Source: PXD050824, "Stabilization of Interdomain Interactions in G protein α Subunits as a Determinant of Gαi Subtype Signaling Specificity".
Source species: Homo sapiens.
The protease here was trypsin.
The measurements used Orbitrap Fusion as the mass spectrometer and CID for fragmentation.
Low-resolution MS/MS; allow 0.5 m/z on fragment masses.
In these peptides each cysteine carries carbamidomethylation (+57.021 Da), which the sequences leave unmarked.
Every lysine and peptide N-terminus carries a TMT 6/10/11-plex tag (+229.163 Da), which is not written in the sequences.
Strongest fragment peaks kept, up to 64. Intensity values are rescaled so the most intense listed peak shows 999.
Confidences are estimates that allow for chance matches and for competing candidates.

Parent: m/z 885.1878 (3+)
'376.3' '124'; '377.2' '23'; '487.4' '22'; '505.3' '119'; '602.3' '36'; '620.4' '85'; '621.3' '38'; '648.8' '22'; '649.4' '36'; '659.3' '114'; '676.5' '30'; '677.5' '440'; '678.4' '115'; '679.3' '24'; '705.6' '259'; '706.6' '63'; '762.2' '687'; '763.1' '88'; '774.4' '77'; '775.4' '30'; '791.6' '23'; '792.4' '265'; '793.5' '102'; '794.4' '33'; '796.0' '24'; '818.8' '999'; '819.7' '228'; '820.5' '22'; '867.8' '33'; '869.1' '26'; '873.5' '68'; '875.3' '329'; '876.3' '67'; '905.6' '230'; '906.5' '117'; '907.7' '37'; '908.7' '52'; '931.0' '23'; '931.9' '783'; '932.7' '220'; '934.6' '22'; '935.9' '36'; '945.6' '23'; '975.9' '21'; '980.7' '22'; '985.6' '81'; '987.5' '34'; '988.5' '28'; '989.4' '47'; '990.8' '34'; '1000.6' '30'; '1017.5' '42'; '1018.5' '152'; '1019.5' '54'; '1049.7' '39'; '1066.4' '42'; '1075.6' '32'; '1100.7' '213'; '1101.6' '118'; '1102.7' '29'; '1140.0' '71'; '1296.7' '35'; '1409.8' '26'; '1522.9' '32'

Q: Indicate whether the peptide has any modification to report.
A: None to report.

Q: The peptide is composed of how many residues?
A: Length: 22 residues.

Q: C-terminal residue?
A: Lysine, symbol K.

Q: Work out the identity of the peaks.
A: b15++ 818.8 | b17++ 931.9 | b14++ 762.2 | y4+ 677.5 | b16++ 875.3 | y5+ 792.4 | b13++ 705.6 | y6+ 905.6 | b10+ 1100.7 | y7+ or y17-H2O++ 1018.5 | y1+ 376.3 | y2+ 505.3 | b10+ isotope 1101.6 | y6+ isotope 906.5 | y4+ isotope 678.4 | y4-H2O+ 659.3 | y5+ isotope 793.5 | y3+ 620.4 | y5-H2O+ 774.4 | b18++ 989.4 | y3+ isotope 621.3 | y3-H2O+ 602.3 | b12+ 1296.7 | b9+ 987.5 | b14+ 1522.9 | y7-H2O+ 1000.6 | b13+ 1409.8 | y1+ isotope 377.2

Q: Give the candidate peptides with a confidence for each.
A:
#1 TGVGGTGIDIPVLLLLIDGDEK 99%